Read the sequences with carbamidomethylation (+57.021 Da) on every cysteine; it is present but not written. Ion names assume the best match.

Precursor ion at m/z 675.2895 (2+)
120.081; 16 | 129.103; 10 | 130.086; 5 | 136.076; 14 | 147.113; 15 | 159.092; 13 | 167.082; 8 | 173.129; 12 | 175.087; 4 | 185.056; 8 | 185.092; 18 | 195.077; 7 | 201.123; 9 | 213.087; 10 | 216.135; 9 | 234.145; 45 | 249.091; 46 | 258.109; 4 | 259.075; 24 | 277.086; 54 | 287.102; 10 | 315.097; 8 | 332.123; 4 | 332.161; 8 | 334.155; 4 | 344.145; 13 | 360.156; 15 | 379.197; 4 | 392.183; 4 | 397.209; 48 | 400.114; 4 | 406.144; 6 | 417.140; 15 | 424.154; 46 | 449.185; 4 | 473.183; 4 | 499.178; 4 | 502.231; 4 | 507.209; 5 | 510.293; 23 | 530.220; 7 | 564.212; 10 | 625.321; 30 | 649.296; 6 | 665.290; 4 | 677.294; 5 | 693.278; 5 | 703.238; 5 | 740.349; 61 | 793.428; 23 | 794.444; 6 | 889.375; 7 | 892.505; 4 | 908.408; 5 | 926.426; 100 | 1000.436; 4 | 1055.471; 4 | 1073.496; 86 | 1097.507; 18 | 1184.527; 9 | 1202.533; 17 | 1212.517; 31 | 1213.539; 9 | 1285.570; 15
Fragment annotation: {"immonium F": 120.081, "y1-H2O": 129.103, "y1-NH3": 130.086, "immonium Y": 136.076, "y1": 147.113, "immonium W": 159.092, "b2-CH4SO": 213.087, "y2-H2O": 216.135, "y2": 234.145, "a2": 249.091, "b2-H2O": 259.075, "b2": 277.086, "internal-FW": 334.155, "internal-DDL": 344.145, "b3-CH4SO": 360.156, "y3-H2O": 379.197, "internal-DLY": 392.183, "y3": 397.209, "b3-H2O": 406.144, "internal-WDD": 417.140, "b3": 424.154, "internal-FWD": 449.185, "internal-DDLY": 507.209, "y4": 510.293, "internal-FWDD": 564.212, "y5": 625.321, "y6": 740.349, "b7-CH4SO": 889.375, "y7-H2O": 908.408, "y7": 926.426, "y8": 1073.496, "y9-H2O": 1184.527, "y9": 1202.533}
Shortlist: {"M(+15.99)EFWDDLYSK": 0.99}
PTMs: oxidation on M1
Elemental formula: C62H84N12O20S
Explained intensity: 75%
Bond coverage: 9 of 9
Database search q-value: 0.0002
From protein: Juvenile hormone esterase-like isoform X1 (LOC113498447, A0A7E5W0T6)
Organism: Trichoplusia ni
Residues the ladder does not order: none

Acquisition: Organisms in this study: Spodoptera frugiperda and Trichoplusia ni. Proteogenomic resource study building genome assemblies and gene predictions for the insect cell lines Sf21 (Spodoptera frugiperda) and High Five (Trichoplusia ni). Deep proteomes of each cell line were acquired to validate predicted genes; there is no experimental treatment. The sample: strain: High Five; material: cells; extract: tryptic peptides, high pH reversed-phase prefractionated; method: MaxQuant Andromeda peak list, HCD FTMS. Protease for the digest: trypsin. Peaks come from MaxQuant's processed lists, in which most multiply charged fragments are given as 1+.